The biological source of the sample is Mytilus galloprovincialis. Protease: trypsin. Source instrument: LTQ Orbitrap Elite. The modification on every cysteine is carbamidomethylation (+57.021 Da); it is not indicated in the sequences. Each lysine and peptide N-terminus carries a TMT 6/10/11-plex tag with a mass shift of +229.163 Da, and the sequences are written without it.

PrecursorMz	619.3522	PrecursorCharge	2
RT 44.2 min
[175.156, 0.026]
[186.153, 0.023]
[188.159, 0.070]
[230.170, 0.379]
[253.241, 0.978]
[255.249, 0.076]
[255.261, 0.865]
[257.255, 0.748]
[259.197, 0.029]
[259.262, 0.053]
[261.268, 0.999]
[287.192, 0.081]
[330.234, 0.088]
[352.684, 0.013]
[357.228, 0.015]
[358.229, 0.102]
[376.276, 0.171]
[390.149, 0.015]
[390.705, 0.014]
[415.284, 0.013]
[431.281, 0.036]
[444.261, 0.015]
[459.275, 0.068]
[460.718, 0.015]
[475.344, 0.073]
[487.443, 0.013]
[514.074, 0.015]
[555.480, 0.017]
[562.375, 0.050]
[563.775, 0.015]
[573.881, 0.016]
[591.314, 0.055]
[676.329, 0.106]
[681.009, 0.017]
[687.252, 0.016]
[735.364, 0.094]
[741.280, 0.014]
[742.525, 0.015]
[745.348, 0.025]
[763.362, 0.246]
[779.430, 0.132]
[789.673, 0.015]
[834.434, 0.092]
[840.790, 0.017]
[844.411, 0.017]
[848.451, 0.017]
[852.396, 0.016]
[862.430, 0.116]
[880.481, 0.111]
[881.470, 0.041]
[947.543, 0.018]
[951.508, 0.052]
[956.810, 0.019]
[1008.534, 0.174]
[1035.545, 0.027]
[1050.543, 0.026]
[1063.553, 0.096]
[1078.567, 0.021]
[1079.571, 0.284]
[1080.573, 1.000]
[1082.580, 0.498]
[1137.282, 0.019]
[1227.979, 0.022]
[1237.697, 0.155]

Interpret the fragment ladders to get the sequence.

The precursor's neutral mass is 1236.690 Da, given m/z 619.3522 and charge 2+.

y series (read from the C-terminus; start 19.018, water plus a proton):
y1 376.276: +357.258 = K(+229.16)
y2 475.344: +99.068 = V
y3 562.375: +87.031 = S
y5 779.430: +217.055 = a gap (could be C(+57.02) + G, in either order)
y6 880.481: +101.051 = T
y7 951.508: +71.027 = A
Interval from the last y ion to the full peptide (MH+): 286.19 = G with the terminal +229.16

b series, reading in from the N-terminus, initial value a proton (1.007):
b1 287.192: +286.185 = G with the terminal +229.16
b2 358.229: +71.037 = A
b3 459.275: +101.046 = T
b5 676.329: +217.054 = a gap (could be C(+57.02) + G, in either order)
b6 763.362: +87.033 = S
b7 862.430: +99.068 = V
Last b -> MH+ - H2O (whole peptide): 357.26 = K(+229.16)

From these steps alone: GAT(217.054 Da)SVK.

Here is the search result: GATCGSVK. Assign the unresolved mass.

217.054 Da is C(cam)G, whose residues add up to 217.052.
The whole peptide comes to 1236.690 Da, against 1236.690 measured.

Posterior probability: 0.99
Assigned peaks: 230.17: tag ion, 259.20: a1, 287.19: b1, 330.23: a2, 358.23: b2, 376.28: y1, 431.28: a3, 459.28: b3, 475.34: y2, 562.38: y3, 676.33: b5, 735.36: a6, 745.35: b6-H2O, 763.36: b6, 779.43: y5, 834.43: a7, 844.41: b7-H2O, 862.43: b7, 880.48: y6, 951.51: y7, 1237.70: precursor